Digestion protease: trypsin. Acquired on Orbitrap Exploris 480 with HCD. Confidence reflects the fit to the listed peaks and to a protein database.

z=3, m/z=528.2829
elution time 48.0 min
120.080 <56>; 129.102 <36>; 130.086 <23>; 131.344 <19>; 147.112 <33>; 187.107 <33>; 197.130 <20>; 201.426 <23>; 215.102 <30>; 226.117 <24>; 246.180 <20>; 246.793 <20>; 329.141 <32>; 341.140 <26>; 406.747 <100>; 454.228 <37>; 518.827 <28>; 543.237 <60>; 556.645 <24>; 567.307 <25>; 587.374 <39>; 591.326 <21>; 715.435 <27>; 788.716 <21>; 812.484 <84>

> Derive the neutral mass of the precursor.
The value is 1581.827 Da, the product of (m/z − 1.00728) and 3.

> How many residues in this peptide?
Residues: 14.

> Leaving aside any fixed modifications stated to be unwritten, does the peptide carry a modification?
No, there is none to report.

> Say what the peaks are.
  129.10 y(1)-H2O
  130.09 y(1)-NH3
  147.11 y(1)
  187.11 a(2)
  215.10 b(2)
  226.12 internal PQ
  246.18 y(2)
  329.14 internal DVN
  406.75 y(7)++
  454.23 internal LDPQ
  543.24 b(5)
  567.31 internal PQDII
  587.37 y(5)
  715.44 y(6)
  812.48 y(7)

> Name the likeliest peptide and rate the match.
VDVNDLDPQDIIVK
Posterior probability: 99%
Alternative assignments: -

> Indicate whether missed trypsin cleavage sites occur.
No, none.

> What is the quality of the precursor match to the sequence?
Theoretical m/z 528.2823; mass error +1.2 ppm.

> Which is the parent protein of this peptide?
Fatty acid synthase (fasn-1, P91871), residues 2328 to 2341.